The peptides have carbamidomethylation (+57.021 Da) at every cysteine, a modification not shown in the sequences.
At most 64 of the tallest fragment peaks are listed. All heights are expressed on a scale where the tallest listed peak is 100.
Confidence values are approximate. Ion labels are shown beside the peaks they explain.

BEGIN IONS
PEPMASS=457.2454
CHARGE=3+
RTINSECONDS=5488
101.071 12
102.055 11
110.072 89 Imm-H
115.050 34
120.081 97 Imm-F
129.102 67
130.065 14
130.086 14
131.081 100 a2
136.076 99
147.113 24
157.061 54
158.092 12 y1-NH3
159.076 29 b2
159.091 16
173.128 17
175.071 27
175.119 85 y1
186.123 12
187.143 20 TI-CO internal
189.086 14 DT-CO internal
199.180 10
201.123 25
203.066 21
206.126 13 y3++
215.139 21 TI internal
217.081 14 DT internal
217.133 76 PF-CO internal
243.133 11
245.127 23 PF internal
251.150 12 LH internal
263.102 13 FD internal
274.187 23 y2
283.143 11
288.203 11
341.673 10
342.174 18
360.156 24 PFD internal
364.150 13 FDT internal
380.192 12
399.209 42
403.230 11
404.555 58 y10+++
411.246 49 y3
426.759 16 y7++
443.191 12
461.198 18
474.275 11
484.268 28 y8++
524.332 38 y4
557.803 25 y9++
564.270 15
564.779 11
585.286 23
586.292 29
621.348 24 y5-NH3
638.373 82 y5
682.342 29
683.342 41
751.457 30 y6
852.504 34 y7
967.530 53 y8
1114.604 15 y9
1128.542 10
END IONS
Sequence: SAPFDTINLHVR [very high]
Theoretical neutral mass: 1368.7150 Da | Precursor mass error: -0.5 ppm | Backbone bonds with an ion: 10 of 11 | Organism: Mus musculus | Measured neutral mass: 1368.714 Da | Cleavage: one end was not made by the enzyme

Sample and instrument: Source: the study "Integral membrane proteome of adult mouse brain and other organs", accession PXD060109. Species sampled: Mus musculus. The sample: genotype: wild type; material: intestine; extract: integral membrane fraction (carbonate-extracted); time: adult. Proteins were proteolysed with trypsin.